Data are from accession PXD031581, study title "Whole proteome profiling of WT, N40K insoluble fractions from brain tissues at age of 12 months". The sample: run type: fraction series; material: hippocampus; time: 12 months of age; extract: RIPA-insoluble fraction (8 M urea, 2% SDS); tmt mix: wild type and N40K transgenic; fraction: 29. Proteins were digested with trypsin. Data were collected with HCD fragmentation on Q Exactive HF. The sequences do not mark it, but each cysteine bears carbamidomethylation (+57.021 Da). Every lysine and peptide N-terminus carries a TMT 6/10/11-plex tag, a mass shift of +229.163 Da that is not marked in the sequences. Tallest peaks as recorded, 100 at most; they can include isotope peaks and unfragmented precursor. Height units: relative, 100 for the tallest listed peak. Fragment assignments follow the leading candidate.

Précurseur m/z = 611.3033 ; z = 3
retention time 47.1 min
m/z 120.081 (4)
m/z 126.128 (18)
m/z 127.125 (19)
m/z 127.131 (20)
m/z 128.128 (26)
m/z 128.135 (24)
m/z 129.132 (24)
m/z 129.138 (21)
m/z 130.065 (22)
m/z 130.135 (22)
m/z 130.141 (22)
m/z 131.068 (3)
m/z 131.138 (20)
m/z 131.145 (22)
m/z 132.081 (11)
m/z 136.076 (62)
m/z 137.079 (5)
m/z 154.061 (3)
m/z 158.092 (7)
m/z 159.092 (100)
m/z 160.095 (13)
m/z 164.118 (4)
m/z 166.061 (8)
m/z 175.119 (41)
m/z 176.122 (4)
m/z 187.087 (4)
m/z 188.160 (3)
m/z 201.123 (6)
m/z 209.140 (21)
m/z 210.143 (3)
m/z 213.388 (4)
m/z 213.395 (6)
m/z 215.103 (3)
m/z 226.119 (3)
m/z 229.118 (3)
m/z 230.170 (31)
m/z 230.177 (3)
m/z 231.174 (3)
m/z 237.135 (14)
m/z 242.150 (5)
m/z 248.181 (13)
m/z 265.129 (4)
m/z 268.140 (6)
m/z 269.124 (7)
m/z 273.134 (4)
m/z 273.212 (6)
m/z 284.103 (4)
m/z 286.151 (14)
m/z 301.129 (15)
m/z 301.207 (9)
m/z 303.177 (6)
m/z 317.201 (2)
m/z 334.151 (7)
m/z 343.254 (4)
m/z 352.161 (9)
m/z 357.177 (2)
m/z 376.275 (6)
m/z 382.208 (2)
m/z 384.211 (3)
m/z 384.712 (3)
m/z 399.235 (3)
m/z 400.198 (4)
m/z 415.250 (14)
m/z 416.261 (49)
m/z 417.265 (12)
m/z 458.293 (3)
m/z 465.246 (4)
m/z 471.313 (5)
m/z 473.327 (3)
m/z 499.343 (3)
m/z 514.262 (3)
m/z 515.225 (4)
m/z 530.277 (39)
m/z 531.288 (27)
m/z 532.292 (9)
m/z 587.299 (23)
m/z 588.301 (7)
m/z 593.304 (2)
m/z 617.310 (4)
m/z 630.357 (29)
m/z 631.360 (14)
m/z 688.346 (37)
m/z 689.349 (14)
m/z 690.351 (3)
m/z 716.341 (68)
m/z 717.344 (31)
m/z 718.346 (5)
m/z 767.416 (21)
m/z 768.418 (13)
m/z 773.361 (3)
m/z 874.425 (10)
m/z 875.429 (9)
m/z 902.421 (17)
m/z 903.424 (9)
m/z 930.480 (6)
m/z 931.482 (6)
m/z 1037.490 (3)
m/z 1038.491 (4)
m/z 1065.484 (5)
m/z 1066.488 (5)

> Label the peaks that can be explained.
reporter 126.128, reporter 127.125, reporter 127.131, reporter 128.128, reporter 128.135, reporter 129.132, reporter 129.138, reporter 130.135, reporter 130.141, reporter 131.138, reporter 131.145, imm Y 136.076, imm Y M+1 137.079, y1-NH3 158.092, imm W 159.092, imm W M+1 160.095, y1 175.119, y1 M+1 176.122, internal DI-CO 201.123, internal HV-CO 209.140, internal HV-CO M+1 210.143, internal VD 215.103, internal DI 229.118, cleaved tag 230.170, cleaved tag M+1 231.174, internal HV 237.135, internal IQ 242.150, internal YH-CO 273.134, a1 273.212, y2-NH3 286.151, internal YH 301.129, b1 301.207, y2 303.177, internal HVD 352.161, internal DIQ 357.177, y6^2 384.211, y6^2 M+1 384.712, y3-NH3 399.235, internal YHV 400.198, b2 415.250, y3 416.261, y3 M+1 417.265, internal HVDI 465.246, y4-NH3 514.262, internal YHVD 515.225, b3 530.277, y4 531.288, y4 M+1 532.292, b4 587.299, b4 M+1 588.301, y5 630.357, y5 M+1 631.360, a5 688.346, a5 M+1 689.349, a5 M+2 690.351, b5 716.341, b5 M+1 717.344, b5 M+2 718.346, y6 767.416, y6 M+1 768.418, a6 874.425, a6 M+1 875.429, b6 902.421, b6 M+1 903.424, y7 930.480, y7 M+1 931.482, a7 1037.490, a7 M+1 1038.491, b7 1065.484, b7 M+1 1066.488

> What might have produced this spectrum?
ANDGEWYHVDIQR
Posterior probability: 0.99

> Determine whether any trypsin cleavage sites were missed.
No missed sites.

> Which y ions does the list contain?
y1, y2, y3, y4, y5, y6 and y7.